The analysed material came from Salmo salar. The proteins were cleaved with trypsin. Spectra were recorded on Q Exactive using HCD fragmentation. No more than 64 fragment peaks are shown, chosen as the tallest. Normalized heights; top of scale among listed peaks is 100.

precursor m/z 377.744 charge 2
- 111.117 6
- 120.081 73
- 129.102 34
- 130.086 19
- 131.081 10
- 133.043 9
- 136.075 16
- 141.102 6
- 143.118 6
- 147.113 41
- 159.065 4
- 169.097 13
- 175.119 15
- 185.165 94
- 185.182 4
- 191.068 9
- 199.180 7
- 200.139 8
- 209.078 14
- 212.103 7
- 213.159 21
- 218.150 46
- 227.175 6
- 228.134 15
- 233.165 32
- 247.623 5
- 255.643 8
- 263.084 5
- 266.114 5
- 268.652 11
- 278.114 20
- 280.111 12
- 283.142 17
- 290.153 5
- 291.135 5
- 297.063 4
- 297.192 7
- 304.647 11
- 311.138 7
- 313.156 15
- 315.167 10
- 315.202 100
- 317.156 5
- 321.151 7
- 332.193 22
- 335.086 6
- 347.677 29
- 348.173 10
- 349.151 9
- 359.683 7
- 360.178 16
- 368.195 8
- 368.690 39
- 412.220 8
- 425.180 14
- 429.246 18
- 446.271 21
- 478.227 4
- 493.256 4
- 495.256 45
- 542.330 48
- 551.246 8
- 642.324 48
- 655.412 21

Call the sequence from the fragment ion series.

Given a precursor m/z of 377.744 and a charge of 2+, the neutral mass equals 753.473 Da.

Take water plus a proton (19.018) as the start and read the y series from the C-terminus:
y1 147.113: +128.095 = K
y2 218.150: +71.037 = A
y3 315.202: +97.052 = P
y4 429.246: +114.044 = N
y5 542.330: +113.084 = L/I
y6 655.412: +113.082 = L/I
Last y ion to MH+: 99.07 = V

Peptide match VLLNPAK; calc. mass 753.475 Da. Telling L from I takes more than these masses.

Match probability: 99%
Fragment annotation: [(315.202, "y(3)"), (185.165, "a(2)"), (542.330, "y(5)"), (218.150, "y(2)"), (147.113, "y(1)"), (129.102, "y(1)-18"), (655.412, "y(6)"), (213.159, "b(2)"), (130.086, "y(1)-17"), (429.246, "y(4)"), (283.142, "internal-NPA"), (412.220, "y(4)-17"), (200.139, "y(2)-18"), (297.192, "y(3)-18")]